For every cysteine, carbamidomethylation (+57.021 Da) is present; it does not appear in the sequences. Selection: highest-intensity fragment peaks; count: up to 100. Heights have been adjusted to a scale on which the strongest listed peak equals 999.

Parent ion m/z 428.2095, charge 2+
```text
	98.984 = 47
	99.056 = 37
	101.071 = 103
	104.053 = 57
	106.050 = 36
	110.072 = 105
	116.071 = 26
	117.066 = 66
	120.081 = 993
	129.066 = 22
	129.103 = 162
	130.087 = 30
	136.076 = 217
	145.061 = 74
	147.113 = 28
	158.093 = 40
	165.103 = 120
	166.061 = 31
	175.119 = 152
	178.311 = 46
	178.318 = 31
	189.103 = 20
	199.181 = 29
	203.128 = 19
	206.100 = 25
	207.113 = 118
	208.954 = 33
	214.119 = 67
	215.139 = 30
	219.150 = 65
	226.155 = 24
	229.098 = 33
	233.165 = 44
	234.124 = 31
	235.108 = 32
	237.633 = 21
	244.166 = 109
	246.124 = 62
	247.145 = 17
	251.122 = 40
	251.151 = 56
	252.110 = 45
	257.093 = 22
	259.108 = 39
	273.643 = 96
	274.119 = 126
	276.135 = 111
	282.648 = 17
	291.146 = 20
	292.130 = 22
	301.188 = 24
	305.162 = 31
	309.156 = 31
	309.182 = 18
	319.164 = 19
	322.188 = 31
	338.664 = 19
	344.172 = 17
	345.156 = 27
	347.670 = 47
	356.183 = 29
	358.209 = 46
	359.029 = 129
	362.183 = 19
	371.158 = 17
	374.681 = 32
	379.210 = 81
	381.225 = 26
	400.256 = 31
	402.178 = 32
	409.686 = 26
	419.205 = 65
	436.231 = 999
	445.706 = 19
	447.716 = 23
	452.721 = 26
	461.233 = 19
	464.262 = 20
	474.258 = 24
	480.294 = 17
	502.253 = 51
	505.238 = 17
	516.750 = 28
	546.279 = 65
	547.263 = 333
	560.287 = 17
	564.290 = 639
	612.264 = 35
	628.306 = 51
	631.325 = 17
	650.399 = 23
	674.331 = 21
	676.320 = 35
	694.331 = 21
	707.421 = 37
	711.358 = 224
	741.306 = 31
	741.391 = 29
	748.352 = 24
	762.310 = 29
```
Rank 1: GSFQGGFR, 99%
PTMs: none | Elemental formula: C38H54N12O11 | Error: +1.1 ppm | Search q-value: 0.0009 | Order not shown by the fragments: G1-S2
Matched peaks: y(1)+ 175.119; y(2)+ 322.188; y(3)+ 379.210; y(4)+ 436.231; y(5)+ 564.290; y(5)++ 282.648; y(6)+ 711.358; y(6)++ 356.183; b(2)+ 145.061; b(3)+ 292.130; y(1)-NH3+ 158.093; y(2)-NH3+ 305.162; y(3)-NH3+ 362.183; y(5)-NH3+ 547.263; y(6)-NH3+ 694.331; y(6)-NH3++ 347.670; b(3)-H2O+ 274.119; b(4)-H2O+ 402.178; a(2)+ 117.066; precursor-H2O++ 419.205; internal SF-CO 207.113; internal SF 235.108; internal FQ 276.135; imm(Q) 101.071; imm(F) 120.081

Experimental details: Taxonomy: Homo sapiens. Sample conditions: method: Orbitrap Fusion Lumos, trypsin digest, EThcD. Protease used: trypsin. Spectra were acquired by HCD fragmentation.